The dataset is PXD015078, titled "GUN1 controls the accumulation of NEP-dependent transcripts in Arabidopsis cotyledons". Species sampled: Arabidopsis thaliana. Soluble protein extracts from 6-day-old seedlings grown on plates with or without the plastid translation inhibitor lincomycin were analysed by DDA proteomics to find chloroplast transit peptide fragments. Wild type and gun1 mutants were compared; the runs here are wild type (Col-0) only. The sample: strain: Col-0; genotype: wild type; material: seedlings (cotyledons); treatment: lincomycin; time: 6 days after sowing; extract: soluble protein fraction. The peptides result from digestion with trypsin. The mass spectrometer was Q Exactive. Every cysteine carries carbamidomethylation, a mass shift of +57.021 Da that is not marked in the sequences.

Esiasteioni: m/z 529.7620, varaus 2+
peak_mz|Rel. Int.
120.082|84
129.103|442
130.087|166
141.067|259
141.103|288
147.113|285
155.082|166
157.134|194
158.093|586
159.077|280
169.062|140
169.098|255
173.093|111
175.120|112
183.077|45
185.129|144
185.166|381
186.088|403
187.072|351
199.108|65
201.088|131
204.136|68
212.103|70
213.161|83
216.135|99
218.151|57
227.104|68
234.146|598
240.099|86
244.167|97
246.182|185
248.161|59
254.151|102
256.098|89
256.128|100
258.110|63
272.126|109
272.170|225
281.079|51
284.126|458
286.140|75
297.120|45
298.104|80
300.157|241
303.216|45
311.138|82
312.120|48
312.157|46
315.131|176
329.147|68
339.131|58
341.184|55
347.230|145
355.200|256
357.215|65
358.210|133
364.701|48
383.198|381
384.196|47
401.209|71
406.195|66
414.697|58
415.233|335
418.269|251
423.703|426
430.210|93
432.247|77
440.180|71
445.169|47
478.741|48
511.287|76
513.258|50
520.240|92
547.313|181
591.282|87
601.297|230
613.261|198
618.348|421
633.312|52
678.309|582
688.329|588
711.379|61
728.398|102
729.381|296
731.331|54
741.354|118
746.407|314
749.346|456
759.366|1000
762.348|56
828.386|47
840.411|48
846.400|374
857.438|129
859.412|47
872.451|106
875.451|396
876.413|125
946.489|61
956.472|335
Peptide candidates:
* DAIASGEGPNK, probability 99%
Formula: C43H71N13O18
Calculated monoisotopic mass: 1057.5040 Da
Precursor mass error: +5.1 ppm
Matched intensity: 28%
Cleavages seen: 7 of 10
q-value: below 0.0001
Protein match: Protein KINESIN LIGHT CHAIN-RELATED 1 (KLCR1, O81629)
Residues: 94-104
Observed mass: 1057.509 Da
Fragment ions:
| m/z | ion |
|---|---|
| 147.113 | y1 |
| 358.210 | y3 |
| 415.233 | y4 |
| 601.297 | y6 |
| 688.329 | y7 |
| 759.366 | y8 |
| 872.451 | y9 |
| 187.072 | b2 |
| 300.157 | b3 |
| 129.103 | y1-H2O |
| 130.087 | y1-NH3 |
| 341.184 | y3-NH3 |
| 741.354 | y8-H2O |
| 169.062 | b2-H2O |
| 159.077 | a2 |
| 284.126 | int(EGP) |